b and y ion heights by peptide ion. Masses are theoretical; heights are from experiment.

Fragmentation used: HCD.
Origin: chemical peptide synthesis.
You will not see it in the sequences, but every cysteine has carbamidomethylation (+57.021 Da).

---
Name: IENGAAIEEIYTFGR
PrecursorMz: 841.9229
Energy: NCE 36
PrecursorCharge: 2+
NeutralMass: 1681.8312
mz_array: [175.1190, 232.1404, 243.1339, 357.1768, 379.2088, 414.1983, 480.2565, 485.2354, 556.2725, 643.3198, 756.4039, 885.4465, 1014.4891, 1127.5731, 1198.6102, 1269.6473, 1326.6688, 1440.7118, 1569.7544]
intensity_array: [19, 17, 45, 4, 17, 4, 28, 4, 7, 41, 42, 47, 100, 75, 82, 18, 26, 25, 4]
label: ["y1", "y2", "b2", "b3", "y3", "b4", "y4", "b5", "b6", "y5", "y6", "y7", "y8", "y9", "y10", "y11", "y12", "y13", "y14"]

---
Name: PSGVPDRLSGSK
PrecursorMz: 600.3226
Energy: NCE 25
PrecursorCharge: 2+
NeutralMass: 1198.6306
mz_array: [147.1128, 185.0921, 234.1448, 242.1135, 291.1663, 341.1819, 378.1983, 430.2352, 508.2802, 527.2698, 551.7962, 553.2617, 647.3835, 709.3628, 822.4468, 859.4632, 909.4789, 958.5316, 966.5003, 1015.5531, 1053.5323, 1102.5851]
intensity_array: [6, 10, 2, 15, 2, 47, 2, 3, 12, 2, 16, 5, 9, 2, 2, 100, 3, 2, 3, 13, 5, 13]
label: ["y1", "b2", "y2", "b3", "y3", "b4", "y4", "y8++", "y10++", "b11++", "y11++", "b6", "y6", "b7", "b8", "y8", "b9", "y9", "b10", "y10", "b11", "y11"]

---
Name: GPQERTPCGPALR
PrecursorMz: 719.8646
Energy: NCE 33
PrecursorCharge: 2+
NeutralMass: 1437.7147
mz_array: [155.0815, 175.1190, 283.1401, 288.2030, 412.1827, 456.2929, 492.2218, 513.3143, 514.2769, 540.7482, 568.2838, 576.2667, 632.8088, 669.3315, 673.3450, 691.3539, 770.3978, 871.4454, 926.4149, 983.4363, 1151.5262, 1264.6102]
intensity_array: [8, 100, 16, 5, 8, 14, 6, 15, 74, 4, 40, 23, 15, 28, 7, 13, 97, 54, 17, 26, 21, 39]
label: ["b2", "y1", "b3", "y2", "b4", "y4", "b9++", "y5", "y9++", "b10++", "b5", "b11++", "b12++", "b6", "y6", "y12++", "y7", "y8", "b8", "b9", "b11", "b12"]

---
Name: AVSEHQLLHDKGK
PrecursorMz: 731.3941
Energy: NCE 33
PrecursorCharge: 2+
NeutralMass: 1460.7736
mz_array: [147.1128, 171.1128, 204.1343, 258.1448, 332.2292, 387.1874, 447.2562, 508.2696, 524.2463, 538.3040, 565.7831, 584.3151, 602.8253, 629.8306, 646.3413, 652.3049, 658.3413, 695.8755, 697.3992, 765.3890, 810.4832, 878.4730, 938.5418, 1015.5320, 1075.6007, 1130.5588, 1204.6433, 1258.6538, 1291.6753]
intensity_array: [12, 33, 59, 15, 85, 5, 48, 6, 29, 62, 19, 57, 18, 56, 100, 44, 28, 15, 37, 41, 39, 46, 32, 21, 32, 44, 4, 11, 26]
label: ["y1", "b2", "y2", "b3", "y3", "b4", "y4", "b9++", "b5", "y9++", "b10++", "y5", "y10++", "b11++", "y11++", "b6", "b12++", "y12++", "y6", "b7", "y7", "b8", "y8", "b9", "y9", "b10", "y10", "b11", "y11"]